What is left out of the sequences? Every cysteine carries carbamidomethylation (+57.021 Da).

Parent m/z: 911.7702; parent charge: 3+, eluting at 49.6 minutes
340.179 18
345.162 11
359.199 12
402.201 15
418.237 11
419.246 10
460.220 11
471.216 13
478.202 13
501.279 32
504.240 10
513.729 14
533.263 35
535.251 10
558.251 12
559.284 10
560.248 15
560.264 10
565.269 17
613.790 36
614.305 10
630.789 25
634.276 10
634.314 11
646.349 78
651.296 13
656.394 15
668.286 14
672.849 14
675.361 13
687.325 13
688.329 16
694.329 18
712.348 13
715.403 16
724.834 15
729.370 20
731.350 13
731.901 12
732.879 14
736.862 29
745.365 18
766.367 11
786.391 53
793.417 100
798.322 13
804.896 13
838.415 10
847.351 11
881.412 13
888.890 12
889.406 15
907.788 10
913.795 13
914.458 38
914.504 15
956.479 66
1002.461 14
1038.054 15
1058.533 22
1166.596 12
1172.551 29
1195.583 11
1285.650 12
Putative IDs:
- TSVNSYYASASLGFLDTYFIDATAR (confidence 90%)
PTMs: none; Calculated monoisotopic mass: 2732.2970 Da; Explained intensity: 36%; Cleavages seen: 9 of 24; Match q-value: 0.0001; Residues whose order the peaks leave open: T1-N4, S5-L12, G13-F14, D16-T17, A22-R25
Fragment matches: y7 at 793.417, y6 at 646.349, y8 at 956.479, y5 at 533.263, y13-17^2 at 736.862, y10 at 1172.551, y13^2 at 745.365, b4 at 402.201, b5-18 at 471.216, b7-17 at 798.322, y11 at 1285.650, y4 at 418.237, y11-18^2 at 634.314, b6-18 at 634.276

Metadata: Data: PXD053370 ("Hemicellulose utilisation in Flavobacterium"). Sample source (organism): Flavobacterium sp. F52. Sample details: strain: DSM2064 (UW101); material: whole cells; medium: minimal A medium with glucose. Enzymatic digestion was performed using trypsin. Mass spectrometer used: Orbitrap Fusion.